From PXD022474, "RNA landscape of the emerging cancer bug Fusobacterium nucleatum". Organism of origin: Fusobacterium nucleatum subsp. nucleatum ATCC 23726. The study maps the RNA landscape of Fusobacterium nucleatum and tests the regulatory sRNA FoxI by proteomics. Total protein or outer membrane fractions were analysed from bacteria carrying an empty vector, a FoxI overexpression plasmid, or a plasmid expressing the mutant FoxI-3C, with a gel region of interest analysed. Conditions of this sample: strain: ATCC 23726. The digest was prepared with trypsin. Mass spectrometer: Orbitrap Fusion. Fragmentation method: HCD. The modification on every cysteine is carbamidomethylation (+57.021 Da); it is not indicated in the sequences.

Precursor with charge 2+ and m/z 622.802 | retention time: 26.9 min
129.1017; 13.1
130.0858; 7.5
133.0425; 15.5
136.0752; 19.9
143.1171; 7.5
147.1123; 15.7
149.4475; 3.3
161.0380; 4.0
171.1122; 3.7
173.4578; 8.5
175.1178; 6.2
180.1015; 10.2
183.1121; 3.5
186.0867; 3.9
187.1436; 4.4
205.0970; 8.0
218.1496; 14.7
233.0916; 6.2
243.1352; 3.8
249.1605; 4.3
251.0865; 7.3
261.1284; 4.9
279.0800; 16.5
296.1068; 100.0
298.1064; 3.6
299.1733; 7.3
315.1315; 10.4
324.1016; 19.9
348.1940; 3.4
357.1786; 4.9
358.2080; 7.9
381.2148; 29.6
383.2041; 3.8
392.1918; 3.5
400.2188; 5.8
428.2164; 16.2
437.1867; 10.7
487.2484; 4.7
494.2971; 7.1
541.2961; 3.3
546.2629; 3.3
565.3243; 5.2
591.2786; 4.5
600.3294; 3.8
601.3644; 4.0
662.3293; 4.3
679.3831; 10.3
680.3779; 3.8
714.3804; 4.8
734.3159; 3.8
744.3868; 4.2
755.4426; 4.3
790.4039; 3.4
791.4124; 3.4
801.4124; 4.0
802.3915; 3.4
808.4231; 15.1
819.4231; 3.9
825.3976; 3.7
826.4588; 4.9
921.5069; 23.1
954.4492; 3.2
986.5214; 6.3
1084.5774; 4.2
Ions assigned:
  129.1017 y1-H2O
  130.0858 y1-NH3
  133.0425 a1
  136.0752 imm Y
  147.1123 y1
  186.0867 int NA
  218.1496 y2
  243.1352 int LE
  296.1068 a2
  299.1733 int NAI
  315.1315 int ENA
  324.1016 b2
  348.1940 int AIY
  357.1786 int LEN
  381.2148 y3
  428.2164 int LENA
  437.1867 b3
  494.2971 y4
  565.3243 y5
  679.3831 y6
  790.4039 y7-H2O
  791.4124 y7-H2O iso1
  808.4231 y7
  921.5069 y8
  1084.5774 y9
Matches:
1. CYLENAIYAK	99%
PTMs: only the fixed ones; Chemical formula: C56H85N13O17S; Share of listed intensity explained: 65%; Cleavages seen: 9 of 9; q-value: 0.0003; Species: Fusobacterium nucleatum; Observed mass: 1243.589 Da